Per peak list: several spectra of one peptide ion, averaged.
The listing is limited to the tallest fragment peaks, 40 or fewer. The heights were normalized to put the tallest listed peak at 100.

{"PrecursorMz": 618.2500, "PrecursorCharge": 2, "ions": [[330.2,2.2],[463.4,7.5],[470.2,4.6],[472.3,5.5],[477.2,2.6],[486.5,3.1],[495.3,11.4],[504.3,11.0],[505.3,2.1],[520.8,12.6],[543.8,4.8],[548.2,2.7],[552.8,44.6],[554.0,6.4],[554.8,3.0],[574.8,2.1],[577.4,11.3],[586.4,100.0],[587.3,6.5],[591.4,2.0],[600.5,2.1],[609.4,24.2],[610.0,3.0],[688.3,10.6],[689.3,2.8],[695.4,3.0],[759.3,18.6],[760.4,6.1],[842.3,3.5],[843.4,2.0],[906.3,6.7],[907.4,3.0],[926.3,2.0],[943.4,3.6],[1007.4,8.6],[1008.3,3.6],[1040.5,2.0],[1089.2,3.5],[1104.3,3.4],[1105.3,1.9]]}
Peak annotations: 470.2 = y3 +C(cam)YK | 688.3 = y5 +AM(ox) | 759.3 = y6 +A | 906.3 = y7 +M(ox) | 1007.4 = y8 +T | 504.3 = y8 2+ | 552.8 = y9 2+ +P | 330.2 = b3 +MPT | 477.2 = b4 +M(ox) | 548.2 = b5 +A | 926.3 = b8 +AM(ox)C(cam) | 495.3 = y8-H2O 2+ | 609.4 = p-H2O 2+ | 689.3 = y5 iso1 | 760.4 = y6 iso1 | 907.4 = y7 iso1 | 1008.3 = y8 iso1
Suggested sequence: MPTM(ox)AAM(ox)C(cam)YK
Match confidence: very strong, 99%
Mods: oxidation on M4, oxidation on M7 and carbamidomethylation on C8
Chemical formula: C50H82N12O16S4
Matched intensity: 46%
Backbone bonds with an ion: 7 of 9
Taxon: Escherichia coli

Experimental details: In terms of species, the sample is from Escherichia coli. Fragmentation: CID. Fragment tolerance: 0.5 m/z.